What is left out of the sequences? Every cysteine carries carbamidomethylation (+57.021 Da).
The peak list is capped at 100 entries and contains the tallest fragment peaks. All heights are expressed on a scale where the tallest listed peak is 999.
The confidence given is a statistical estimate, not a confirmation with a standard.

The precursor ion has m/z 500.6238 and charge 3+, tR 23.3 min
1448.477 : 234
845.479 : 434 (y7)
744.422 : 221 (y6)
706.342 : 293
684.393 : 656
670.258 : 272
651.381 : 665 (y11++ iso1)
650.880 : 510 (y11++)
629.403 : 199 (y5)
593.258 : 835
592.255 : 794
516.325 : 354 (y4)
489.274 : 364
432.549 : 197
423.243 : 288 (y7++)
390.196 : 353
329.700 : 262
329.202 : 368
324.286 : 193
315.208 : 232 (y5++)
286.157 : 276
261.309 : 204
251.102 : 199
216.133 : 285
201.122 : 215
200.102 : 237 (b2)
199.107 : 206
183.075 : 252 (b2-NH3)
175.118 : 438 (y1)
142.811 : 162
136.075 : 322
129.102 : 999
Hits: {"AQKDVLTDLNKVR": "99%"}
Elemental formula: C64H114N20O21
Monoisotopic mass: 1498.8467 Da
Precursor error: +1.9 ppm
Matched intensity: 33%
Backbone bonds with an ion: 6 of 12
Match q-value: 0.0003
Order not shown by the fragments: A1-Q2, K3-L6, N10-V12

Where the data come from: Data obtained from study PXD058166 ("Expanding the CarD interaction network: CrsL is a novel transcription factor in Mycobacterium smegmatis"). The sample material stems from Mycolicibacterium smegmatis. Conditions of this sample: material: cells; genotype: ApeB-FLAG; treatment: anhydrotetracycline induction; dose: 10 ng/mL anhydrotetracycline; time: stationary phase (24 h); medium: Middlebrook 7H9 with 0.2% glycerol and 0.05% Tween 80; extract: anti-FLAG immunoprecipitation eluate. The proteins underwent trypsin digestion. Acquired on Orbitrap Fusion Lumos with HCD.